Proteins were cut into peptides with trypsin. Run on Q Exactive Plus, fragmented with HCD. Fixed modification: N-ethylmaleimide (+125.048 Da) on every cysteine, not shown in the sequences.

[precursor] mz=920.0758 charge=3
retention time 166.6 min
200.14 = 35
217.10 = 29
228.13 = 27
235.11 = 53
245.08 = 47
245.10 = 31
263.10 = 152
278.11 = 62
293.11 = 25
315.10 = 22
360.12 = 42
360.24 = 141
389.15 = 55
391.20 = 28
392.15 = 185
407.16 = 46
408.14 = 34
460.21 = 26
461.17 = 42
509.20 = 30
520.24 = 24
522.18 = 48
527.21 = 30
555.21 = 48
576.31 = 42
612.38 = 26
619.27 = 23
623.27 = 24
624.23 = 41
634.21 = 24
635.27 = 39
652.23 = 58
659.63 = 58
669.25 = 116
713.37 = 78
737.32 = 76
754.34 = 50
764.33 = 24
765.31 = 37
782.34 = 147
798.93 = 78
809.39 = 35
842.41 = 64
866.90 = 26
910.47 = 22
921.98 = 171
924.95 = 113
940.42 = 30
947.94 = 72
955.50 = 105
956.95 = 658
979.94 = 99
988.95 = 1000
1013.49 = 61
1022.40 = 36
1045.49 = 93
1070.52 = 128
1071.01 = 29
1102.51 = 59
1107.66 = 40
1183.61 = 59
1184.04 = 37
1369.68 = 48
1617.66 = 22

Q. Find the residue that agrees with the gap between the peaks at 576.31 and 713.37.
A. Between the peaks lies a gap of 137.06, matching histidine (H), for which the residue mass is 137.06.

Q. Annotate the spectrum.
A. y(3) 360.24, y(5) 576.31, y(6) 713.37, y(7) 842.41, y(8) 955.50, y(9) 1070.52, y(10) 1183.61, y(11) 1369.68, y(13)²⁺ 809.39, y(14)²⁺ 866.90, y(15)²⁺ 940.42, y(16)²⁺ 988.95, y(17)²⁺ 1045.49, y(18)²⁺ 1102.51, y(19)²⁺ 1184.04, b(2) 263.10, b(3) 392.15, b(4) 555.21, b(5) 669.25, b(6) 782.34, y(16)-CH4SO²⁺ 956.95, y(16)-H2O²⁺ 979.94, y(17)-CH4SO²⁺ 1013.49, b(2)-H2O 245.10, b(5)-NH3 652.23, b(6)-H2O 764.33, b(6)-NH3 765.31, a(2) 235.11, a(4) 527.21, a(6) 754.34, int(NI-CO) 200.14, int(NI) 228.13, int(DE) 245.08, int(YN) 278.11, int(EY) 293.11, int(PM[+15.9949]D) 360.12, int(EYN-H2O) 389.15, int(YNI) 391.20, int(EYN) 407.16, int(DEY) 408.14, int(PM[+15.9949]DT) 461.17, int(EYNI) 520.24, int(DEYN) 522.18

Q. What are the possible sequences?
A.
  FDEYNIPM[+15.9949]DTM[+15.9949]WLDIEHTDGKR | very strong, 99%

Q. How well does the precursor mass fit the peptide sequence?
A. A theoretical m/z of 920.0756 puts the error at +0.2 ppm.

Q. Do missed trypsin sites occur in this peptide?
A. Yes: after K21 (1 in all).

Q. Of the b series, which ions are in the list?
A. b2, b3, b4, b5 and b6.

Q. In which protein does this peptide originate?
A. Glucosidase II subunit alpha (GCS2alpha, Q7KMM4), residues 394 to 415.